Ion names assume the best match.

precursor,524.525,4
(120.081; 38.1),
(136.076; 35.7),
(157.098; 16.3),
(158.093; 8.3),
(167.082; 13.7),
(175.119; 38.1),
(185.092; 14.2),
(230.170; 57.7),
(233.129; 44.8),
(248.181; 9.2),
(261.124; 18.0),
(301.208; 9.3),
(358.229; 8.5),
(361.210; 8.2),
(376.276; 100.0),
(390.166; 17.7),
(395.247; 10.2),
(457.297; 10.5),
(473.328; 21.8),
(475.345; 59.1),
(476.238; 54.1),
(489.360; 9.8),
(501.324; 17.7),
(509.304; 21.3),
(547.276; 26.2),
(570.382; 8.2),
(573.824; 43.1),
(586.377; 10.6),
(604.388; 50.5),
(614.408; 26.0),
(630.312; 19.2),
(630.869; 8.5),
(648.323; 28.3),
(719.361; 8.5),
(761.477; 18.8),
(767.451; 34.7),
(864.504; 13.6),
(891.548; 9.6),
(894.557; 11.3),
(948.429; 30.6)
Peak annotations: y1 +K(+229.16) at 376.28, y2 +V at 475.35, y3 +E at 604.39, y4 +Y at 767.45, y5 +P at 864.50, b1 +(+229.16)-M at 361.21, b2 +D at 476.24, b3 +A at 547.28, b4 +T at 648.32, b5 +A at 719.36, b7 +ND at 948.43, y3-18 at 586.38, b4-18 at 630.31, int(PS-28) at 157.10, int(PS-18) at 167.08, int(PS) at 185.09, int(PY-28) at 233.13, int(PY) at 261.12, int(PYE) at 390.17, immonium Y at 136.08, whole tag at 230.17
Best candidate: (+229.16)-MDATANDVPSPYEVK(+229.16) (very strong, 99%)
Elemental formula: C86[13C]8H149N19[15N]2O30S
Share of listed intensity explained: 67%
Bonds covered: 11 of 14
Protein: Protein disulfide-isomerase A3 (Pdia3, P27773)
Location: 434-448
Taxon: Mus musculus
Measured neutral mass: 2094.071 Da
Order taken from the database: N6-D7, V8-S10

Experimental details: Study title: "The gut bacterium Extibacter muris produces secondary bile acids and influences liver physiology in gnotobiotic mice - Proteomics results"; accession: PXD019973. Source organism: Mus musculus. The sample: material: liver. The protease used was trypsin. Instrument = Q Exactive HF.